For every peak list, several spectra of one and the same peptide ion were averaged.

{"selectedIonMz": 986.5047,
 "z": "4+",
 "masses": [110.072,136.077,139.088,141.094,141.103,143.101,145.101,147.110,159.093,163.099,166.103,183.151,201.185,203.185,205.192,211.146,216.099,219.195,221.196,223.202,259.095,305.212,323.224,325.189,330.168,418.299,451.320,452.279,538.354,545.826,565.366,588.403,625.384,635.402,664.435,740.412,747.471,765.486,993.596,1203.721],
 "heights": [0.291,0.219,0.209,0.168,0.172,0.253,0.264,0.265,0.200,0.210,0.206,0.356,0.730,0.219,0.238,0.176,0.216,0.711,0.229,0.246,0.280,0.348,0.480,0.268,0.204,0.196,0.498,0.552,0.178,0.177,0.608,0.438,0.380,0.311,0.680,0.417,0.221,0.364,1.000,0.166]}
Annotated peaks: y1+ +K[iTRAQ8plex] (451.320) | y2+ +S (538.354) | y3+ +S (625.384) | y4+ +D (740.412) | b1+ +[iTRAQ8plex]-F (452.279) | b2+ +L (565.366) | b3+ +V (664.435) | b4+ +T (765.486) | b6+ +ID (993.596) | b8+ +PL (1203.721) | b4-H2O+ (747.471) | int PL-CO (183.151) | int PL (211.146) | int NT (216.099) | int PLN (325.189) | int TID (330.168) | imm H (110.072) | imm W (159.093) | tag ion (305.212)
Call: [iTRAQ8plex]-FLVTIDPLNTETSNFWQNHGELNEVDSSK[iTRAQ8plex] [very likely, 90%]
Modifications: an iTRAQ 8-plex tag on the N-terminus and an iTRAQ 8-plex tag on K29
Formula: C161[13C]14H268N44[15N]2O57
Calculated monoisotopic mass: 3941.9897 Da
Explained intensity: 53%
Organism: Escherichia coli
Residues the ladder does not order: I5-D6, P7-L8, N9-V25

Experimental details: The sample under study is from Escherichia coli. Fragmentation method: HCD.